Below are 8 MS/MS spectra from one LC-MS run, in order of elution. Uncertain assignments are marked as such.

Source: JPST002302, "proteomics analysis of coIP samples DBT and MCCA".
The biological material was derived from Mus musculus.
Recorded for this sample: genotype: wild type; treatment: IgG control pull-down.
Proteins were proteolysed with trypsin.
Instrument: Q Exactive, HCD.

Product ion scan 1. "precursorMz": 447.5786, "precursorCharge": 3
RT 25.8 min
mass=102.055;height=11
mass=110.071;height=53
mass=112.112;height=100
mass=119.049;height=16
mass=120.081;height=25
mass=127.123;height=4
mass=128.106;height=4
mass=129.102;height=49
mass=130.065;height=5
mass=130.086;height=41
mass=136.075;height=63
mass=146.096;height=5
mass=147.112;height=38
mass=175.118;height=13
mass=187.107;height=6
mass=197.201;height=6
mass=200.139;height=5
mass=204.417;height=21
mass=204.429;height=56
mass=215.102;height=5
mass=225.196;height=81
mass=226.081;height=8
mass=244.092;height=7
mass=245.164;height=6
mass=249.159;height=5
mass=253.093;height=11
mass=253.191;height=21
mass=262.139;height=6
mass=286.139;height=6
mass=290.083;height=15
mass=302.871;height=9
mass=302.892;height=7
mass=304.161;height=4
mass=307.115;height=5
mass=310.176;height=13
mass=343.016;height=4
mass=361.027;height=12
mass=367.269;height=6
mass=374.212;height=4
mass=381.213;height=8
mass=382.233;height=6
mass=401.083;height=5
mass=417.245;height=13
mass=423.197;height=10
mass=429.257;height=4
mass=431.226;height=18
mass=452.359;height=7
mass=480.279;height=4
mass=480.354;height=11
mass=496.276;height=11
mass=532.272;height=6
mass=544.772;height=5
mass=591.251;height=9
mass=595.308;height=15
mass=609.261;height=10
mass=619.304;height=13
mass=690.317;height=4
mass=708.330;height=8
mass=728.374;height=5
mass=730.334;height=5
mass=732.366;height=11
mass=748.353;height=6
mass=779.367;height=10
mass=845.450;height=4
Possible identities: {"[Delta:H(2)C(2)]-IIENLHDVAYK": "very likely, 85%"}
Fragment assignments:
  112.112 a1
  225.196 a2
  136.075 Imm-Y
  110.071 Imm-H
  129.102 y1-H2O
  130.086 y1-NH3
  147.112 y1
  253.191 b2
  431.226 b7 2+
  595.308 y5
  310.176 y2
  253.093 HD internal
  102.055 Imm-E
  732.366 y6
  496.276 b4
  423.197 HDVA internal
  381.213 y3
  226.081 EN-H2O internal
  244.092 EN internal
  382.233 b3
  187.107 DV-CO internal
  286.139 DVA internal
  215.102 DV internal
  544.772 y9 2+
  845.450 y7
  480.279 y4

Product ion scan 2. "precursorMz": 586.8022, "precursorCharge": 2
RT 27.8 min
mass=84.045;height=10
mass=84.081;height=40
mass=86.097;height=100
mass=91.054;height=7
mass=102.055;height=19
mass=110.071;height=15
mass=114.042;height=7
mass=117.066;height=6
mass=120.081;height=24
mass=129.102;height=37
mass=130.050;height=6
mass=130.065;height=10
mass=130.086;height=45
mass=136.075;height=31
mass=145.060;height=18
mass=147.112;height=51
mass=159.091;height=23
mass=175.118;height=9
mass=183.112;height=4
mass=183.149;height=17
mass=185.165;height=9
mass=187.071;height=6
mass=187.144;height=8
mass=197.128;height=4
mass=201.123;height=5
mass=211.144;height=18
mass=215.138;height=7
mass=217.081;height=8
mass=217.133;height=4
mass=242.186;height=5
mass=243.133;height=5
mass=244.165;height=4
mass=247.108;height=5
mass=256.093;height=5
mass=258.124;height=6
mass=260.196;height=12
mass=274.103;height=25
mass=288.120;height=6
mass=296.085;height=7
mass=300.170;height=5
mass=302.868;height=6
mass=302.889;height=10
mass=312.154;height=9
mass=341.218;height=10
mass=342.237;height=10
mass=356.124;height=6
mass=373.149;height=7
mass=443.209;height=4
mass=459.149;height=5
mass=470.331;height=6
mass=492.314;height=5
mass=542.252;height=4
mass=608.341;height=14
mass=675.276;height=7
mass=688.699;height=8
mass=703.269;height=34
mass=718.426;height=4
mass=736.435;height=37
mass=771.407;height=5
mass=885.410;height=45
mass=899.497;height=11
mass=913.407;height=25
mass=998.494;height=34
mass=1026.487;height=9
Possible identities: {"SGEYPFPLIK, carrying a sodium ion in place of a proton (+21.982 Da) at an undetermined site": "very likely, 90%"}
Fragment assignments:
  86.097 Imm-L/I
  147.112 y1
  130.086 y1-NH3
  885.410 a8
  84.081 Imm-K-NH3
  129.102 y1-H2O
  998.494 a9
  703.269 b6
  136.075 Imm-Y
  913.407 b8
  120.081 Imm-F
  145.060 b2
  260.196 y2
  1026.487 b9
  296.085 b3
  675.276 a6
  117.066 a2
  470.331 y4
  459.149 b4
  242.186 y2-H2O

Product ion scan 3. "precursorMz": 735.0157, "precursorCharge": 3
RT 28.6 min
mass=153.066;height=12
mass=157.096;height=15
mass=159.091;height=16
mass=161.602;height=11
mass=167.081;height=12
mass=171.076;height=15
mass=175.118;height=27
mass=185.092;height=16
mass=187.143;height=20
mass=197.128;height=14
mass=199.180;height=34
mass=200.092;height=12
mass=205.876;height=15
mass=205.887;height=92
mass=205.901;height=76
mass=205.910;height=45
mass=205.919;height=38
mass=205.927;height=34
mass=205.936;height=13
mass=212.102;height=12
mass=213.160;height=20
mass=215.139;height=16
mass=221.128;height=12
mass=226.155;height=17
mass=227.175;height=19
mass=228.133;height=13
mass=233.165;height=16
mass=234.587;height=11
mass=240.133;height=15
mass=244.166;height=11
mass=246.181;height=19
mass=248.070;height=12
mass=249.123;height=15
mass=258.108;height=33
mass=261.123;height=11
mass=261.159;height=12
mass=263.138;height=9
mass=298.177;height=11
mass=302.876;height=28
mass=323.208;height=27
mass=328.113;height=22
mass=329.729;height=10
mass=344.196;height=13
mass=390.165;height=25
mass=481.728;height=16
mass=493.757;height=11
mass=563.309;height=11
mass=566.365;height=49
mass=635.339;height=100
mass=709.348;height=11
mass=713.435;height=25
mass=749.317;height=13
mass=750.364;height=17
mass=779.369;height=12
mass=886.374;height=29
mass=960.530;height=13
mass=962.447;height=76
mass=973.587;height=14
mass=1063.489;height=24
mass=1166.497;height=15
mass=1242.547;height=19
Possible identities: {"SC[Carbamidomethyl]TLTFLGSTATPDDPYEVK via the M+1 peak": "very likely, 90%"}
Fragment assignments:
  635.339 y5
  962.447 y8
  1063.489 y9
  246.181 y2
  750.364 y6
  481.728 y8 2+
  248.070 b2

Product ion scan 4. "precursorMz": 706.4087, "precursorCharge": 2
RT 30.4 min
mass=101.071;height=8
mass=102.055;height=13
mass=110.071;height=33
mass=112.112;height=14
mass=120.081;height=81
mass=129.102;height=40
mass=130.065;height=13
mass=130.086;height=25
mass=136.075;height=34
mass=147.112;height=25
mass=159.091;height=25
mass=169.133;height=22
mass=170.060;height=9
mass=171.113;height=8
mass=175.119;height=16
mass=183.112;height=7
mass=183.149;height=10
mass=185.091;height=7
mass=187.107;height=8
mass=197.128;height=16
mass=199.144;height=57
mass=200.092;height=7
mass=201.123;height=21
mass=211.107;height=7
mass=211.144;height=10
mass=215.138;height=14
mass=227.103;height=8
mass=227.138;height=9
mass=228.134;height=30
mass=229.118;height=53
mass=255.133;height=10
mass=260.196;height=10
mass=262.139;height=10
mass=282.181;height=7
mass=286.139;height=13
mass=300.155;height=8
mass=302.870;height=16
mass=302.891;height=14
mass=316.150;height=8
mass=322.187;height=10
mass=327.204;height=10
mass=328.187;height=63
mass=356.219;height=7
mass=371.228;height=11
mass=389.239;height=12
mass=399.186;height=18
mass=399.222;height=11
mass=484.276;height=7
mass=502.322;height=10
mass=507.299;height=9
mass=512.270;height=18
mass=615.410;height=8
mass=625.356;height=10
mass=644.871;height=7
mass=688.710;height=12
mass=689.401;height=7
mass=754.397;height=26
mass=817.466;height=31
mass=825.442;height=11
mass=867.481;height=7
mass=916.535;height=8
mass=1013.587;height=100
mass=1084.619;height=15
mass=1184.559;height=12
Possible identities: {"LN[Deamidated]VAPVSDIIEIK": "near certain, 98%"}
Fragment assignments:
  1013.587 y9
  328.187 b3
  229.118 b2
  129.102 y1-H2O
  817.466 y7
  130.086 y1-NH3
  147.112 y1
  201.123 a2
  399.186 PVSD internal
  512.270 PVSDI internal
  1084.619 y10
  102.055 Imm-E
  286.139 N[Deamidated]VA internal
  389.239 y3
  399.222 b4
  371.228 y3-H2O
  625.356 PVSDII internal
  260.196 y2
  502.322 y4
  507.299 y9 2+
  916.535 y8
  316.150 SDI internal
  615.410 y5
  356.219 IIE internal
  211.107 b2-H2O

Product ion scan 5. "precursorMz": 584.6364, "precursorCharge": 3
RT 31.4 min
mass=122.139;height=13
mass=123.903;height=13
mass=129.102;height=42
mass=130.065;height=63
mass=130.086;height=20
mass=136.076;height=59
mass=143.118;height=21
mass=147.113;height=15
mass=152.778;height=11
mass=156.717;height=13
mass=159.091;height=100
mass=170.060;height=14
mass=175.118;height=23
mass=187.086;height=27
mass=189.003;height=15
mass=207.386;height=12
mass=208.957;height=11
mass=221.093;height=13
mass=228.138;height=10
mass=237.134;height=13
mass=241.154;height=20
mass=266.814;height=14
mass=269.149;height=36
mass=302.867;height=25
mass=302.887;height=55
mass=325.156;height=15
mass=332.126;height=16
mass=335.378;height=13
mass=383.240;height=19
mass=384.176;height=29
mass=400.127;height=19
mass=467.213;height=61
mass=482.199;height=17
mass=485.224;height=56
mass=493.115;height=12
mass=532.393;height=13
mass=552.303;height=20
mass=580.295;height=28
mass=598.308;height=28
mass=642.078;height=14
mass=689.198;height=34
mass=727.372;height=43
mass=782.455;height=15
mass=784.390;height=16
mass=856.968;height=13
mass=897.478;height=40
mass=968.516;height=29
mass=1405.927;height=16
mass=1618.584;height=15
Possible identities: {"[Delta:H(2)C(2)]-LEDTLWAGLTDQHVK": "very likely, 90%"}
Fragment assignments:
  159.091 Imm-W
  467.213 b4-H2O
  485.224 b4
  727.372 y6
  129.102 y1-H2O
  897.478 y8
  269.149 b2
  384.176 b3
  968.516 y9
  598.308 b5
  580.295 b5-H2O
  130.086 y1-NH3
  241.154 a2
  383.240 y3
  482.199 TDQH internal
  784.390 b6
  147.113 y1
  237.134 HV internal

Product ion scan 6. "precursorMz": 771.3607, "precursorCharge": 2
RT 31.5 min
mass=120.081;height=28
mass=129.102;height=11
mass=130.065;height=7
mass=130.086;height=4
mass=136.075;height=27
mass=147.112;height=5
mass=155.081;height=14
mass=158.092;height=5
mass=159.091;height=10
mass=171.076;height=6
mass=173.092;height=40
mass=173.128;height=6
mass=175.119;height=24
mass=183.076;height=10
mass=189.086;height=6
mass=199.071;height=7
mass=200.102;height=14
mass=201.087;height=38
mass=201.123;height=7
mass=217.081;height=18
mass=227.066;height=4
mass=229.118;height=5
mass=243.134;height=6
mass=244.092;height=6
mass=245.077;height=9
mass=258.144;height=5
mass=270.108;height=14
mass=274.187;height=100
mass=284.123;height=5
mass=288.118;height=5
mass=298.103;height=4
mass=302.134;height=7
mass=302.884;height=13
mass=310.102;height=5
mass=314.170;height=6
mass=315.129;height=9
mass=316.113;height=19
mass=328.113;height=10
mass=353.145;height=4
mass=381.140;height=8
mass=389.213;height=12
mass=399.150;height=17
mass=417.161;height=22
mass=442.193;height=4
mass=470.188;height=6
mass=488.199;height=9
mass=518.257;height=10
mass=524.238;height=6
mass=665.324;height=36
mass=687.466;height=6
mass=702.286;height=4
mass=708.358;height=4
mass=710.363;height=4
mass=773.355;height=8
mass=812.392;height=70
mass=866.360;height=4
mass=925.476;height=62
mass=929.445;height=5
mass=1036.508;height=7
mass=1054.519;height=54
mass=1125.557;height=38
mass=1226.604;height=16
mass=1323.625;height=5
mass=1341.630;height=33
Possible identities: {"AQ[Deamidated]DTAELFFEDVR": "near certain, 98%"}
Fragment assignments:
  274.187 y2
  812.392 y6
  925.476 y7
  1054.519 y8
  173.092 a2
  1125.557 y9
  201.087 b2
  665.324 y5
  1341.630 y11
  120.081 Imm-F
  175.119 y1
  417.161 b4
  316.113 b3
  217.081 DT internal
  399.150 b4-H2O
  1226.604 y10
  389.213 y3
  183.076 b2-H2O
  518.257 y4
  245.077 Q[Deamidated]D internal
  488.199 b5
  1036.508 y8-H2O
  199.071 DT-H2O internal
  302.134 TAE internal
  243.134 EL internal
  189.086 DT-CO internal
  470.188 b5-H2O
  314.170 AEL internal
  284.123 TAE-H2O internal
  288.118 a3
  158.092 y1-NH3
  1323.625 y11-H2O
  298.103 b3-H2O

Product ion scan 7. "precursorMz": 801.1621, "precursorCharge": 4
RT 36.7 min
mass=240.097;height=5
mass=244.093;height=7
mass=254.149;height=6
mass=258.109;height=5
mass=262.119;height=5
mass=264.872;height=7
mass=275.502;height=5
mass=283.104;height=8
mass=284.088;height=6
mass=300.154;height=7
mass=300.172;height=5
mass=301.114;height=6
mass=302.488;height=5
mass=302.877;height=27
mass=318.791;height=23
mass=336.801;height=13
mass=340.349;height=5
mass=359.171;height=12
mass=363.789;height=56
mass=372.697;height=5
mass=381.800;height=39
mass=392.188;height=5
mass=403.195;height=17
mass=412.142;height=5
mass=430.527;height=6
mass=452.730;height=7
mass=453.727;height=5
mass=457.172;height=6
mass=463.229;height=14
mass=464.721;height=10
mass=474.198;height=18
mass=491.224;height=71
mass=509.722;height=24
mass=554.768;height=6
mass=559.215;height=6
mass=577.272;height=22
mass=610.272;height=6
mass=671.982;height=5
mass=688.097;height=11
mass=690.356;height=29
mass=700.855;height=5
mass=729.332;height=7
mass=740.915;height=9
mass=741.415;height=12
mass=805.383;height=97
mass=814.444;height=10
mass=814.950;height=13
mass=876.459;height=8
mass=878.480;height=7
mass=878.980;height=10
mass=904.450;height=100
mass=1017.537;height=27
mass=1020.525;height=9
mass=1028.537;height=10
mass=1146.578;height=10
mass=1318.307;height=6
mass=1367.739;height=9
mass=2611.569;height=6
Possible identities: {"NVIQRIFVHYPRQQEC[Carbamidomethyl]GVAVLEQMER via the M+2 peak": "toss-up, 50%", "N[Deamidated]VIQRIFVHYPRQQEC[Carbamidomethyl]GVAVLEQMER via the M+1 peak": "long shot, 5%"}
The extra dalton could be deamidation or an isotope peak.
Fragment assignments (best match):
  904.450 y7
  805.383 y6
  690.356 b16 3+
  403.195 y6 2+
  1367.739 b11
  452.730 y7 2+

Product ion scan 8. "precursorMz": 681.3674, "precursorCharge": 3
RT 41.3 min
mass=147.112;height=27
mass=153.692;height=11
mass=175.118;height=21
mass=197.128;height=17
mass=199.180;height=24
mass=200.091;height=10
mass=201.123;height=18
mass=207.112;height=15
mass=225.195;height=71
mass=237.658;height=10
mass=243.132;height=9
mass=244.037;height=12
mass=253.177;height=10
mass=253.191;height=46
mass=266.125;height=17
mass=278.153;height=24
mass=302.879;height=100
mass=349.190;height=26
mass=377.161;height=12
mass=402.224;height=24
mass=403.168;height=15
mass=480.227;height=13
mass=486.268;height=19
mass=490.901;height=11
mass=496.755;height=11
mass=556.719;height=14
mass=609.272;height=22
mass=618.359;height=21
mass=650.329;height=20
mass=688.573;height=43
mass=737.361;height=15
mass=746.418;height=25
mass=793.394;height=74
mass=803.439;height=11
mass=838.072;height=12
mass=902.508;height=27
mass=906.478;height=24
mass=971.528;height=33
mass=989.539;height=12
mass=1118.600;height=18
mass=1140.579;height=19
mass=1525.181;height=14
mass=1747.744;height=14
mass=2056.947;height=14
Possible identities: {"[Delta:H(2)C(2)]-LLVEHQGVSFLLAEMAMK": "very likely, 85%"}
Fragment assignments:
  793.394 y7
  225.195 a2
  253.191 b2
  971.528 b9-H2O
  902.508 b8
  147.112 y1
  349.190 y3
  746.418 b6
  278.153 y2
  906.478 y8
  402.224 b7 2+
  609.272 y5
  618.359 b5
  1140.579 y10
  486.268 b9-H2O 2+
  1118.600 b10-H2O
  266.125 HQ internal
  480.227 y4
  989.539 b9
  803.439 b7